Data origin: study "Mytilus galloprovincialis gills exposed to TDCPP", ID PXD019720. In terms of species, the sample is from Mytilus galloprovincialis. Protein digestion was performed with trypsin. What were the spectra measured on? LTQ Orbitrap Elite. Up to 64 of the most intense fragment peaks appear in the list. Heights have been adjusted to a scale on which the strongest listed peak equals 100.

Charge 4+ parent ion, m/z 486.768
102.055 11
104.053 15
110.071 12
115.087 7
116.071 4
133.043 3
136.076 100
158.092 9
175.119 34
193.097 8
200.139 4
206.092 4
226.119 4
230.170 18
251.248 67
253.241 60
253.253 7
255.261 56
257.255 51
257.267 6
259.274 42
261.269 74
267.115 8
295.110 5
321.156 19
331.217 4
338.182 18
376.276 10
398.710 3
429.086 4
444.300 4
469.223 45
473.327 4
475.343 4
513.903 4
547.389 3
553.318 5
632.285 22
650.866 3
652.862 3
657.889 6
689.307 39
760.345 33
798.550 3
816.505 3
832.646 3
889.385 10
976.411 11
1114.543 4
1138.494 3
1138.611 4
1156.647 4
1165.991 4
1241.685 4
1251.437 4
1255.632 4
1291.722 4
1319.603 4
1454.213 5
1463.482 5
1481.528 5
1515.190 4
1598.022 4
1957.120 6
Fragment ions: y1+ +R = 175.119, y2+ +Y = 338.182, y3+ +M = 469.223, y4+ +Y = 632.285, y5+ +G = 689.307, y6+ +A = 760.345, y7+ +E = 889.385, y8+ +S = 976.411, y1-NH3+ = 158.092, y2-NH3+ = 321.156, immonium E = 102.055, immonium M = 104.053, immonium Y = 136.076, intact tag = 230.170
Possible sequences:
1. [TMT6plex]-K[TMT6plex]RPQSEAGYMYR, probability 99%
Mods: a TMT 6/10/11-plex tag on the N-terminus and a TMT 6/10/11-plex tag on K1
Monoisotopic mass: 1943.0453 Da
Bond coverage: 8 of 11
Protein match: Metabotropic glutamate receptor 2/3 (MGAL_10B023815, A0A8B6FUF6)
Location: 936-947
Organism: Mytilus galloprovincialis
Neutral mass: 1943.043 Da